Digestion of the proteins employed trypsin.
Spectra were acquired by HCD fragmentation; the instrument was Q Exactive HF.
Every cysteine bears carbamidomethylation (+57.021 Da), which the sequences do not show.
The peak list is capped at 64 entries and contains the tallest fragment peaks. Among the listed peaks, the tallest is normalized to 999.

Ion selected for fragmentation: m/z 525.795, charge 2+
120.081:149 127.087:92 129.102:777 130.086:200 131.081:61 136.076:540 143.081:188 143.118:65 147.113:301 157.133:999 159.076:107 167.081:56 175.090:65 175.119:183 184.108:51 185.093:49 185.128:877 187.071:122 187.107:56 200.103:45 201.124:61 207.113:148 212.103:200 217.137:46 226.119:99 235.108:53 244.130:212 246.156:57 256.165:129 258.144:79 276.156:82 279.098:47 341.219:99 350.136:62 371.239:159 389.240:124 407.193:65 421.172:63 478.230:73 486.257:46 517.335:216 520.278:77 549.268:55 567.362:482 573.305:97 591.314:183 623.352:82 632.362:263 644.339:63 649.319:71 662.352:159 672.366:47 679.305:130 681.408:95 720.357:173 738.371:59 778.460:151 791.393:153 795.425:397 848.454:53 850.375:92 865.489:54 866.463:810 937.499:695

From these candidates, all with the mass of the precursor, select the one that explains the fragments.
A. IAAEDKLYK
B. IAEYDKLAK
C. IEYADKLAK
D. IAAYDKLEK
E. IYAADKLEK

D (IAAYDKLEK).

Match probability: 99%
Ion assignments: y1-H2O = 129.102 | y1-NH3 = 130.086 | Y immonium = 136.076 | AA internal = 143.081 | y1 = 147.113 | a2 = 157.133 | b2 = 185.128 | AY-CO internal = 207.113 | AY internal = 235.108 | DK internal = 244.130 | b3 = 256.165 | y2-H2O = 258.144 | y2 = 276.156 | YD internal = 279.098 | AYD internal = 350.136 | y3 = 389.240 | YDK internal = 407.193 | AAYD internal = 421.172 | AYDK internal = 478.230 | DKLE internal = 486.257 | y4 = 517.335 | YDKL internal = 520.278 | y5 = 632.362 | b6-H2O = 644.339 | b6 = 662.352 | y6 = 795.425 | y7-H2O = 848.454 | y7 = 866.463 | y8 = 937.499